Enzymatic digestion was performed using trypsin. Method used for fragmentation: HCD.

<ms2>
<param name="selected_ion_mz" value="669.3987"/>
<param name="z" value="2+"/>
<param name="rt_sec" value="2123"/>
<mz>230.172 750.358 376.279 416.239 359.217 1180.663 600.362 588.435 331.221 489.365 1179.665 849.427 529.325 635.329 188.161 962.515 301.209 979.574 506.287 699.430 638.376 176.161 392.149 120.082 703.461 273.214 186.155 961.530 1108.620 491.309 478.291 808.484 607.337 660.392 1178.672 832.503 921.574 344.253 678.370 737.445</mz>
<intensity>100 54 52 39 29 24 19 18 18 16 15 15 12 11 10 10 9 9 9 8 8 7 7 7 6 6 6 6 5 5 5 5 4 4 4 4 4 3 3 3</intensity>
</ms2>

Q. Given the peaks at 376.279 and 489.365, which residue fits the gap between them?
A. Difference 113.086, in line with leucine or isoleucine (L/I) (residue mass 113.084).

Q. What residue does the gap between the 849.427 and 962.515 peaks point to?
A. A difference of 113.088 is observed; it matches leucine or isoleucine (L/I), residue mass 113.084.

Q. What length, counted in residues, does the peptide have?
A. 7 residues long.

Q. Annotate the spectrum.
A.
mz,ion
376.279,y1
489.365,y2
588.435,y3
703.461,y4
832.503,y5
979.574,y6
359.217,b1
506.287,b2
635.329,b3
750.358,b4
849.427,b5
962.515,b6
331.221,a1
478.291,a2
607.337,a3
660.392,p-H2O++
392.149,internal-FED
120.082,immonium F
230.172,cleaved tag

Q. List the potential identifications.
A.
* [+229.1629]-EFEDVLK[+229.1629] (confidence 0.99)

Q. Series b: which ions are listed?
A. b1, b2, b3, b4, b5 and b6.

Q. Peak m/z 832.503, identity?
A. mz=832.503; ion=y5; description=the last 5 residues (EDVLK), charge 1+

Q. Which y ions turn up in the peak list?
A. y1, y2, y3, y4, y5 and y6.

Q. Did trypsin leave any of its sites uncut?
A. None.